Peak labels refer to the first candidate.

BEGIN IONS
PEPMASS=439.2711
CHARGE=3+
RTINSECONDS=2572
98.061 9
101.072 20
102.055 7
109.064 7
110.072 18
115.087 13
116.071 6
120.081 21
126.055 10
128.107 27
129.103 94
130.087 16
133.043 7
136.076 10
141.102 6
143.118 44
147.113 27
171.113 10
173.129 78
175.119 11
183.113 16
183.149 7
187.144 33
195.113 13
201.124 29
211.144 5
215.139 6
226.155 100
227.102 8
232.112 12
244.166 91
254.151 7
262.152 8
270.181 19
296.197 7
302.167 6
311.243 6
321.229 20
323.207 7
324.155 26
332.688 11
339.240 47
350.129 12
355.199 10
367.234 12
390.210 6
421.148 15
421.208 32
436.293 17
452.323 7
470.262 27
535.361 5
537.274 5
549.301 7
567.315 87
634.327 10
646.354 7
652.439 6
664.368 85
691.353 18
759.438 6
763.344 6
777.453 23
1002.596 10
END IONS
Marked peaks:
ion	m/z
y1	147.11
y2	244.17
y4	470.26
y5	567.32
y6	664.37
y6^2	332.69
y7	777.45
y9	1002.60
b2	201.12
b5^2	270.18
b6	652.44
y1-H2O	129.10
y1-NH3	130.09
y2-H2O	226.16
y3-H2O	355.20
y5-H2O	549.30
y6-H2O	646.35
y7-H2O	759.44
b2-H2O	183.11
b3-H2O	296.20
a2	173.13
int. IP-CO	183.15
int. TI-CO	187.14
int. PP	195.11
int. IP	211.14
int. TI	215.14
int. PE	227.10
int. PPE	324.16
int. IPK	339.24
int. PPPE	421.21
int. PKLP	436.29
int. IPKL	452.32
immonium E	102.06
Proposed peptide: VTIPKLPPPEPK
Confidence in the match: secure
Modifications: none
Precursor mass error: +0.3 ppm
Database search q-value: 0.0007
From protein: 17.7 kDa class II heat shock protein (HSP17.7, O81822)
Residues: 135-146
Measured neutral mass: 1314.791 Da

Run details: The biological source of the sample is Arabidopsis thaliana. Conditions of this sample: strain: Col-0; genotype: wild type; extract: heat-stable protein fraction. Proteins were proteolysed with trypsin. Acquired on Q Exactive HF with HCD.